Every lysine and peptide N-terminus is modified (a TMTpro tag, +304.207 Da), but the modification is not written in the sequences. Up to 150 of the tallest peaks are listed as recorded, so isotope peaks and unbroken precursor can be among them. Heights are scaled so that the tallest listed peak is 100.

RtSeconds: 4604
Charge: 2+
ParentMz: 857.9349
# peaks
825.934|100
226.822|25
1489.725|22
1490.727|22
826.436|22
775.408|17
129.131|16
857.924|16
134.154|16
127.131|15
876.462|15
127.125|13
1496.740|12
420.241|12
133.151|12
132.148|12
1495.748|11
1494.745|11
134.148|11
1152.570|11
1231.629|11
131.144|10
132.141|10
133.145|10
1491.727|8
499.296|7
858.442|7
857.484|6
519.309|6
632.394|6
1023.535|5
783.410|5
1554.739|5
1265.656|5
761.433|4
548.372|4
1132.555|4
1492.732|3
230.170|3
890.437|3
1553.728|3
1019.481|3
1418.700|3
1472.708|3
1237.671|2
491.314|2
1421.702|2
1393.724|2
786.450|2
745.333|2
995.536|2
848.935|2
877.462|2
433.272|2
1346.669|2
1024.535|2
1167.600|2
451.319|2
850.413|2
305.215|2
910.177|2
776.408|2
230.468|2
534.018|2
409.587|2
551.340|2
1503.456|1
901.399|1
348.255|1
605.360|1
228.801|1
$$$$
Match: DVLEDFEIQM(ox)R - confident, 99%
PTMs: oxidation on M10 | Calculated mass: 1713.8568 Da | Mass error: -0.9 ppm | Explained intensity: 65% | Cleavages seen: 9 of 10 | Source protein: Tail-specific protease (prc, Q6MP94) | Taxon: Bdellovibrio bacteriovorus | Residues whose order the peaks leave open: M10-R11
Identified fragments:
127.125: reporter
127.131: reporter
129.131: reporter
131.144: reporter
132.141: reporter
132.148: reporter
133.145: reporter
133.151: reporter
134.148: reporter
134.154: reporter
305.215: intact tag
420.241: b1
491.314: a2
499.296: y4-CH4SO
519.309: b2
632.394: b3
761.433: b4
775.408: y6-CH4SO
776.408: y6-CH4SO iso1
825.934: prec-CH4SO++
826.436: prec-CH4SO++ iso1
848.935: prec-H2O++
876.462: b5
877.462: b5 iso1
890.437: y7-CH4SO
995.536: a6
1019.481: y8-CH4SO
1023.535: b6
1024.535: b6 iso1
1132.555: y9-CH4SO
1152.570: b7
1231.629: y10-CH4SO
1265.656: b8
1393.724: b9

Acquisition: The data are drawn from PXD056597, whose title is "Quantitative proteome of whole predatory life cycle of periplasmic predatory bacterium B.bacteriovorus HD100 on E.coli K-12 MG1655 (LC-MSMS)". The material is from Bdellovibrio bacteriovorus HD100. The sample: strain: HD100 and K-12 MG1655; material: cell pellet; genotype: wild type; medium: Ca/HEPES buffer. The digesting enzyme was trypsin. Instrument: Orbitrap Fusion Lumos.